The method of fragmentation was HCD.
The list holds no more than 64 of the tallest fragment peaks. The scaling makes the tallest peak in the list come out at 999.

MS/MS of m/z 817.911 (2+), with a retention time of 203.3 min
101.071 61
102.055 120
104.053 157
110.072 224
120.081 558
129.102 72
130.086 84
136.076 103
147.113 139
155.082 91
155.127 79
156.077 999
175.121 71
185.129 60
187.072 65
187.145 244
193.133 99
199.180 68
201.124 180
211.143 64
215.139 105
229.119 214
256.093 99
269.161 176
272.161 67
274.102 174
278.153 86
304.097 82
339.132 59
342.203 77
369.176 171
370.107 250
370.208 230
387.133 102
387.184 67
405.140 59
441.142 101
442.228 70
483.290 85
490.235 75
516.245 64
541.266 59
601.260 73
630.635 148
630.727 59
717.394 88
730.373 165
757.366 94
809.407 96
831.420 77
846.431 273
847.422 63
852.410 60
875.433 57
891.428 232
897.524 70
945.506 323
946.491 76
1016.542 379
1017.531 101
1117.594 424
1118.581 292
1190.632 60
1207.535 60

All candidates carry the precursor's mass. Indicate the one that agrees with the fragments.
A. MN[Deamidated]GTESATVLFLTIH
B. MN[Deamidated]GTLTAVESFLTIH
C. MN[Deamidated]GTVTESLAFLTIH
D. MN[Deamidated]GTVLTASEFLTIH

MN[Deamidated]GTLTAVESFLTIH, option B.

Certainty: secure
What each peak is: {"102.055": "Imm-E", "104.053": "Imm-M", "110.072": "Imm-H", "120.081": "Imm-F", "156.077": "y1", "187.145": "internal TL-28", "201.124": "internal VE-28", "215.139": "internal TL", "229.119": "internal VE", "256.093": "internal N[Deamidated]GT-18", "269.161": "y2", "272.161": "internal GTL", "274.102": "internal N[Deamidated]GT", "304.097": "b3", "370.208": "y3", "387.133": "b4-18", "405.140": "b4", "483.290": "y4", "601.260": "b6-18", "717.394": "y6", "846.431": "y7", "945.506": "y8", "1016.542": "y9", "1117.594": "y10"}